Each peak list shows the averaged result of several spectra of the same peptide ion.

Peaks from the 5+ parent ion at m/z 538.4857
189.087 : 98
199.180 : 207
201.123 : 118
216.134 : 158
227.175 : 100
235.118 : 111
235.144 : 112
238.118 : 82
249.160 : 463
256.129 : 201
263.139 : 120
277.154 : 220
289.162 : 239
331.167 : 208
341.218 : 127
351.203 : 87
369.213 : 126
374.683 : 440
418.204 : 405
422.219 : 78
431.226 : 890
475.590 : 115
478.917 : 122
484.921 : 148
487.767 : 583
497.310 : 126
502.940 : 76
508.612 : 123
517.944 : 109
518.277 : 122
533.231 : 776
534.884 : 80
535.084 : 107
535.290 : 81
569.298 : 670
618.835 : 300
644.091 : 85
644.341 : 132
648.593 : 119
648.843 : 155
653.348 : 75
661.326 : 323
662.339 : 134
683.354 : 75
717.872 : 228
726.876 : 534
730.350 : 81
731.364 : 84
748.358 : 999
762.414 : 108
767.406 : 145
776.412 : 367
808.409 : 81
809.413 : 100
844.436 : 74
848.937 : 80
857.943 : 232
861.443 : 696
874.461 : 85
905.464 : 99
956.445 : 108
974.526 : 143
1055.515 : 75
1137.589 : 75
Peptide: PGTIKPHTKFESEVYILSKDEGGR
Match probability: 99%
Alternative assignments: none in contention
Bond coverage: 14 of 23
Peak labels: internal-IL-CO = 199.180; internal-LS = 201.123; internal-SK = 216.134; internal-IL = 227.175; internal-PH = 235.118; internal-VY-CO = 235.144; b3-H2O = 238.118; b5^2 = 249.160; b3 = 256.129; internal-VY = 263.139; internal-YI = 277.154; y3 = 289.162; y6^2 = 331.167; a4 = 341.218; b4-H2O = 351.203; b4 = 369.213; y7^2 = 374.683; y4 = 418.204; y8-H2O^2 = 422.219; y8^2 = 431.226; b13^3 = 484.921; y9^2 = 487.767; b5 = 497.310; b14^3 = 517.944; b14^3 M+1 = 518.277; y5 = 533.231; parent-H2O^5 = 534.884; parent-NH3^5 = 535.084; parent-NH3^5 M+1 = 535.290; y10^2 = 569.298; b11^2 = 618.835; y6 = 661.326; y6 M+1 = 662.339; y12^2 = 683.354; b13-H2O^2 = 717.872; b13^2 = 726.876; y7-H2O = 730.350; y19^3 = 731.364; y7 = 748.358; b14-H2O^2 = 767.406; b14^2 = 776.412; b15-H2O^2 = 848.937; b15^2 = 857.943; y8 = 861.443; y9 = 974.526; y10 = 1137.589

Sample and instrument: The sample originates from Escherichia coli. Fragmentation method: HCD.